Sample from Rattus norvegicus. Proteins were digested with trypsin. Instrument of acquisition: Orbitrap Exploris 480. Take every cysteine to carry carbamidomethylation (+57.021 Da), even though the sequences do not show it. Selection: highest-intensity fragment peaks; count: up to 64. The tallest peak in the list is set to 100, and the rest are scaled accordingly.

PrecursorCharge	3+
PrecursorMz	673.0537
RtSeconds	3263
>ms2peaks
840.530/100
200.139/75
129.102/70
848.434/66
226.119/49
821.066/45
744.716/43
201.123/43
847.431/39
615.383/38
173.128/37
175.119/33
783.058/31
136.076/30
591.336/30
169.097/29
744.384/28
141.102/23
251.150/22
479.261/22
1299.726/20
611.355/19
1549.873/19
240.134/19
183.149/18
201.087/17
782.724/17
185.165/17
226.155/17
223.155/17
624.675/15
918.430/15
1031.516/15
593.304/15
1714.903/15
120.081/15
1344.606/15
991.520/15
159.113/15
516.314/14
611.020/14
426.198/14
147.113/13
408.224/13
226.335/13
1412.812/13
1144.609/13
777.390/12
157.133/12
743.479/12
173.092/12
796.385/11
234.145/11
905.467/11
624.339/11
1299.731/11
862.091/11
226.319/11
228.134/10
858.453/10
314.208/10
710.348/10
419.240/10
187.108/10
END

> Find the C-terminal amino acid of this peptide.
It is arginine (R).

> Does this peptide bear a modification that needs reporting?
No, none to report.

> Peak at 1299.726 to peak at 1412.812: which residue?
The distance between the peaks is 113.086, which fits the residue mass of leucine or isoleucine (L/I), 113.084.

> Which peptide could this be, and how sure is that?
VSPAIHITAATDPKVEIVR (confidence 99%)

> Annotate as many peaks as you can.
175.119 [y(1)]; 516.314 [y(4)]; 615.383 [y(5)]; 743.479 [y(6)]; 840.530 [y(7)]; 1299.726 [y(12)]; 1412.812 [y(13)]; 1549.873 [y(14)]; 611.020 [y(17)^3+]; 187.108 [b(2)]; 591.336 [y(11)-NH3^2+]; 169.097 [b(2)-H2O]; 159.113 [a(2)]; 419.240 [internal PAIH]; 611.355 [y(17)^3+ 13C]